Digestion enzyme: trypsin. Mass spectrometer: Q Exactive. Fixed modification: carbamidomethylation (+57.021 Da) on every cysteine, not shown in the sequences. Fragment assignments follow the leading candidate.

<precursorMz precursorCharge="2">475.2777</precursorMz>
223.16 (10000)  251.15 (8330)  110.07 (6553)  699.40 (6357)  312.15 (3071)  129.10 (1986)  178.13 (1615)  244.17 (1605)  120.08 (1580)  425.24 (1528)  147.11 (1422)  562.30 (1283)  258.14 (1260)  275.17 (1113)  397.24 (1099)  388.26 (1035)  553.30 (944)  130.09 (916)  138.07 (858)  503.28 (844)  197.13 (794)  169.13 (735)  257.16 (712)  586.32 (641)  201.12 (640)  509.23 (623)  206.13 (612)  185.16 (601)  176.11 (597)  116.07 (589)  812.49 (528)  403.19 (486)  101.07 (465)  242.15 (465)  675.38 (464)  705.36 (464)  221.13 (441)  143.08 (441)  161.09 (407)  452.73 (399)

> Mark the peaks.
imm. Q 101.07, imm. H 110.07, y1-H2O 129.10, y1-NH3 130.09, y1 147.11, int(PV-CO) 169.13, int(PV) 197.13, a2 223.16, int(IQ) 242.15, b2 251.15, y2-H2O 257.16, y2-NH3 258.14, y2 275.17, int(PVD) 312.15, y3 388.26, int(LPVD) 425.24, y4 503.28, int(PVDIQ) 553.30, b5 562.30, b6 675.38, y6 699.40, y7 812.49

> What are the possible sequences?
HLPVDIQK
Reliability: 99%
Also possible: none close

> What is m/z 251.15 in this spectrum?
Ion b2 is the peak at m/z 251.15: the first 2 residues (HL), charge 1+.

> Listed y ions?
y1, y2, y3, y4, y6 and y7.

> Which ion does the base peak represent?
m/z 223.16 is labelled a2, which refers to the first 2 residues (HL), charge 1+, minus CO.